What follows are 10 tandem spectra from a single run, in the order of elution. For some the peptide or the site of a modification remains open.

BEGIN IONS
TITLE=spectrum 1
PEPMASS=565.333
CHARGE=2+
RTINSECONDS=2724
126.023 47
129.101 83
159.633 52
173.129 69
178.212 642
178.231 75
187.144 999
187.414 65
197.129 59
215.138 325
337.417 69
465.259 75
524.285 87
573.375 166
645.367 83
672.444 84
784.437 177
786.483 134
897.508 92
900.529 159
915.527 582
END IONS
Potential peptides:
1. TLENLLASIR | very likely, 85%
Formula: C49H88N14O16
Monoisotopic mass: 1128.6503 Da
Protein match: Coiled-coil and C2 domain-containing protein 1A (CC2D1A, Q6P1N0)
Protein's organism: Homo sapiens
Marked peaks: y(6)+ = 672.444 | y(7)+ = 786.483 | y(8)+ = 915.527 | b(2)+ = 215.138 | y(8)-H2O+ = 897.508 | b(2)-H2O+ = 197.129 | a(2)+ = 187.144

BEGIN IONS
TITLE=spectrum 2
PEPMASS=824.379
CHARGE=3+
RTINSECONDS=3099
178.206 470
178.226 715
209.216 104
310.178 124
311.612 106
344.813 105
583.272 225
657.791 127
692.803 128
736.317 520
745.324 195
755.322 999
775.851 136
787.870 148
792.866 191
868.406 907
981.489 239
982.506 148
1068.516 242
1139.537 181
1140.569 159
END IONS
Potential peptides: no reliable match

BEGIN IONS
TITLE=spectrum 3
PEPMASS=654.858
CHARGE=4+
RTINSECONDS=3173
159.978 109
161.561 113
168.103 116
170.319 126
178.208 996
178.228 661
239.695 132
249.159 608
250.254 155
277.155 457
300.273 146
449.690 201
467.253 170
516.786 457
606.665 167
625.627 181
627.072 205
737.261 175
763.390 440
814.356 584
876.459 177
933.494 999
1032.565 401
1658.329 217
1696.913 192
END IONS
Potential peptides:
1. IQGATGK[GG]FNMVIPLVDGMIVSRR | long shot, 30%
Marked peaks: y(8)+ = 933.494 | y(8)++ = 467.253 | y(9)+ = 1032.565 | y(9)++ = 516.786

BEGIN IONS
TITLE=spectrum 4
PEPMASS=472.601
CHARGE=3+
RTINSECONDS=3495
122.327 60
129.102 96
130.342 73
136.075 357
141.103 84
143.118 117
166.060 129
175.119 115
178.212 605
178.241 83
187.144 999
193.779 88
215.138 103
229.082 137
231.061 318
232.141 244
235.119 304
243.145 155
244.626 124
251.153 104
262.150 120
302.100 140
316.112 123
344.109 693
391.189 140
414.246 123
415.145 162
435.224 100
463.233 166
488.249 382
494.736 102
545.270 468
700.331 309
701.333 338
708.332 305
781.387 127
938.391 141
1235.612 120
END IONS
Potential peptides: unidentified

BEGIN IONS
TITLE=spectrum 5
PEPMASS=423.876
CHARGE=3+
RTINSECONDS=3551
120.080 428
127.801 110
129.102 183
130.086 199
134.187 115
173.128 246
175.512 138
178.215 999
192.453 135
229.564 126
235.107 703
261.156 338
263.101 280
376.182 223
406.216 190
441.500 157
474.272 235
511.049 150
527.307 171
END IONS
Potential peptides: unassigned

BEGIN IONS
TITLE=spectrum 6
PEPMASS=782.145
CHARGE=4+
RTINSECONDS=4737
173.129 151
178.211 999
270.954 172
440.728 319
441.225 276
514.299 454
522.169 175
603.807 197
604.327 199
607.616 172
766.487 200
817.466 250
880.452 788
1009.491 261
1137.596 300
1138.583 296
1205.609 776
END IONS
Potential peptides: no reliable match

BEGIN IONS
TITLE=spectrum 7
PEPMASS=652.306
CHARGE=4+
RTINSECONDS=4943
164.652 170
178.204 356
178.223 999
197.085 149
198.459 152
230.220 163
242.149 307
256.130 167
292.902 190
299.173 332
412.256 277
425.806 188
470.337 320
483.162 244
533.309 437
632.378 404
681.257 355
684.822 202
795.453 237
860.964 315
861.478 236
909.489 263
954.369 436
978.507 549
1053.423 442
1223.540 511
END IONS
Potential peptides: not identified

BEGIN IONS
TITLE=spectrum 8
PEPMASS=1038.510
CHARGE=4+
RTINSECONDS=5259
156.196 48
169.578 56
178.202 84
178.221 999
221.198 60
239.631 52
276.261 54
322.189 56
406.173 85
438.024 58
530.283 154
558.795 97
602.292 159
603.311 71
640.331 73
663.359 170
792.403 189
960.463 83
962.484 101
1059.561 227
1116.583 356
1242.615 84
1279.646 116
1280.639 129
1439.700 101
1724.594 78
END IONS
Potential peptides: none found

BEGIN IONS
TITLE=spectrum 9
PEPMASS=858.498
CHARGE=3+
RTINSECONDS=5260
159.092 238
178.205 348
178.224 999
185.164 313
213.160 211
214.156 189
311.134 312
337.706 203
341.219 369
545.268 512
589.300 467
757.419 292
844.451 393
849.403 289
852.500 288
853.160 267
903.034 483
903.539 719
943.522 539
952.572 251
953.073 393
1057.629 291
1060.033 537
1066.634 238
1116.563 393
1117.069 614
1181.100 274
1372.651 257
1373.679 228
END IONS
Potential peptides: no confident match

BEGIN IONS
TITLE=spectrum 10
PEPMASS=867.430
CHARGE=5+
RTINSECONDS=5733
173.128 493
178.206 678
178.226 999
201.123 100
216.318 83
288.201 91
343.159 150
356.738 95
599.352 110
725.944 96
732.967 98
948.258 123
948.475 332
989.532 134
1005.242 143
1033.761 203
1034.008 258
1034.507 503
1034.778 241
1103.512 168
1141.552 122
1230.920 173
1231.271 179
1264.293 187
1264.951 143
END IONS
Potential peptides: unidentified

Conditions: Organism(s): Homo sapiens. HEK293T lysates trypsin-digested; K-ε-GG ubiquitin remnant peptides enriched (PTMScan kit); EASY-nLC 1200 C18 120-min gradient; Orbitrap Fusion Lumos DDA, HCD 30%. Conditions of this sample: strain: HEK293T; material: cells; extract: K-ε-GG ubiquitin remnant peptide enrichment. enzyme=trypsin. Mass spectrometer: Orbitrap Fusion Lumos. Fragmentation method: HCD.